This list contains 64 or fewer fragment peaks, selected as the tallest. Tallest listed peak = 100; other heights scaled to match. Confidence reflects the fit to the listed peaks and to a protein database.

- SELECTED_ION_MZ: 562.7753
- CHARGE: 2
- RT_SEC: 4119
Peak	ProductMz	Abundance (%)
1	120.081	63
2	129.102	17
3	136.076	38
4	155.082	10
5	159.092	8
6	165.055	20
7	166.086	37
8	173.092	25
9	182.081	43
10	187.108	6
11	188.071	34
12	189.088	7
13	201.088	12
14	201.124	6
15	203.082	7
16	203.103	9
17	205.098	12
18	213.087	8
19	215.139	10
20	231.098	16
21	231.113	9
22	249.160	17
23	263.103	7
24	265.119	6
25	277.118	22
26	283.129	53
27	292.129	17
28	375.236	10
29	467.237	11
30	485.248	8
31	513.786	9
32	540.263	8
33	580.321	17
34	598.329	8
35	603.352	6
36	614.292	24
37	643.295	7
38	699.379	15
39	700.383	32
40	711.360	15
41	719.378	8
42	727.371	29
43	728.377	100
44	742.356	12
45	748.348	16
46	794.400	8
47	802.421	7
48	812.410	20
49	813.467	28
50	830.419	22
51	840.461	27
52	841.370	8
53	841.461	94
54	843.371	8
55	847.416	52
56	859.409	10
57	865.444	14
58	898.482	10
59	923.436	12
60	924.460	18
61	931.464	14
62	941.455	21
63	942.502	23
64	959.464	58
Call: EAQRIMTEF [almost certain]
Formula: C48H77N13O16S
Theoretical neutral mass: 1123.5332 Da
Mass error: +2.5 ppm
Bonds covered: 5 of 8
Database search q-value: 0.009
From protein: SH2 domain-containing adapter protein B (SHB, Q15464)
Residues: 273-281
Peak assignments:
imm(F) 120.081
y1 166.086
a2 173.092
b2 201.088
y2-H2O 277.118
b4-H2O 467.237
b4 485.248
b5-H2O 580.321
b5 598.329
b6-H2O 711.360
a7 802.421
b7-H2O 812.410
b7 830.419
y7 924.460
a8 931.464
b8-H2O 941.455
b8 959.464

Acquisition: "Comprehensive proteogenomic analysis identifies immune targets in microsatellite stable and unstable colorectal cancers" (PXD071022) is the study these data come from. Organism of origin: Homo sapiens. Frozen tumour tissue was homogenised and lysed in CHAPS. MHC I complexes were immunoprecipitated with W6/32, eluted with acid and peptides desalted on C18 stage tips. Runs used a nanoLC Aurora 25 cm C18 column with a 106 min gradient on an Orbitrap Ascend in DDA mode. Recorded for this sample: material: primary tumor tissue (large intestine); clinical group: colorectal adenocarcinoma; extract: HLA class I peptides (W6/32 immunoprecipitation). The peptides were not produced by a protease digestion step. Instrument | Orbitrap Ascend.